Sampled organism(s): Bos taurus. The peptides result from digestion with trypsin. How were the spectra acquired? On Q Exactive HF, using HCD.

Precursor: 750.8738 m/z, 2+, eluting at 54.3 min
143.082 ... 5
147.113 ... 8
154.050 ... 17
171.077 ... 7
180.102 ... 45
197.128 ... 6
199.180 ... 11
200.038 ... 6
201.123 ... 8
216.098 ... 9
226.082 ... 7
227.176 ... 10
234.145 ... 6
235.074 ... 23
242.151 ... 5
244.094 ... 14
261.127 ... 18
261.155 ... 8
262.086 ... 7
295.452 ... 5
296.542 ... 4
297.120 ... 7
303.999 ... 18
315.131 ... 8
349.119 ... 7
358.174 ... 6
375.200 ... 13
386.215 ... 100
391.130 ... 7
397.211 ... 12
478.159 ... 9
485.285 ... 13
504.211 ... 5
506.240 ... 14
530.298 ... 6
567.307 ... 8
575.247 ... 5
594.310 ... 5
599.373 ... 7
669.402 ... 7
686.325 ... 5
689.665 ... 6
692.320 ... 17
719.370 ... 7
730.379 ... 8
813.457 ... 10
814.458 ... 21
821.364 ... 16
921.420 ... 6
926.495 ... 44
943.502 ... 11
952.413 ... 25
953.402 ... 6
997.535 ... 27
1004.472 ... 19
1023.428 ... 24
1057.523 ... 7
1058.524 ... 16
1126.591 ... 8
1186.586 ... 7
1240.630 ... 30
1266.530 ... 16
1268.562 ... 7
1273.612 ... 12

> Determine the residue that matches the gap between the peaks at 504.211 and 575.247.
With a residue mass of 71.037, alanine (A) matches the gap of 71.036.

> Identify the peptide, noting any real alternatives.
LM[Oxidation]NEAPVYAVYSK
Confidence: 99%
Competing matches: -

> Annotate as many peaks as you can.
147.113  y1
197.128  b2-CH4SO
234.145  y2
261.127  b2
297.120  internal-NEA-H2O
315.131  internal-NEA
391.130  internal-M[Oxidation]NE
397.211  y3
504.211  b4
530.298  internal-PVYAV
567.307  y5
575.247  b5
730.379  y6
926.495  y8
997.535  y9
1126.591  y10
1240.630  y11
Another precursor seems to contribute: LLSQDEGSALVPGGR, 2+, precursor 749.90. Ions: b2 227.176, y4 386.215, y5 485.285, y7 669.402, y9 813.457, y11 1057.523